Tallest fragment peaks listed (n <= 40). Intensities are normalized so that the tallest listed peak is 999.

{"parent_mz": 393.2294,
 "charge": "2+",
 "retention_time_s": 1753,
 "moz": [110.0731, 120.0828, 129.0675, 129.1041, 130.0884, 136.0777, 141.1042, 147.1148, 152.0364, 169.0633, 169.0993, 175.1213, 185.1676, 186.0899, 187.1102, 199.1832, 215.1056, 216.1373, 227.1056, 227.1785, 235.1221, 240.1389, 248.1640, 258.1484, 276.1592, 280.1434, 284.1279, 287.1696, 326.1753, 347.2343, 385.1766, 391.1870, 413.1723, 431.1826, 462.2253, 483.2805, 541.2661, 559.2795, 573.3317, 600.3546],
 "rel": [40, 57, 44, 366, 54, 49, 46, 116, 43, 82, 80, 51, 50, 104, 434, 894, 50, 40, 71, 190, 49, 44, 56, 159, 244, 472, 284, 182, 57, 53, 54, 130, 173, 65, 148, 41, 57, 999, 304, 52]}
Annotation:
147.1148 y1+ +K
276.1592 y2+ +E
391.1870 y3+ +D
462.2253 y4+ +A
559.2795 y5+ +P
280.1434 y5++
227.1785 b2+ +LL
129.1041 y1-H2O+
130.0884 y1-NH3+
258.1484 y2-H2O+
541.2661 y5-H2O+
199.1832 a2+
141.1042 internal PA-CO
169.0993 internal PA
284.1279 internal PAD
413.1723 internal PADE
Interpretation: LLPADEK, firm
Mods: none; Elemental formula: C35H60N8O12; Order not fixed by the main ion series: none

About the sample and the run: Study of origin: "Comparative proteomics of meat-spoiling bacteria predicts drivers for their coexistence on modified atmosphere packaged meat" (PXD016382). Recorded for this sample: material: bacterial cells; medium: meat simulation medium; time: exponential growth phase. Protease: trypsin. The instrument in this experiment was Q Exactive HF-X; ions were fragmented by HCD.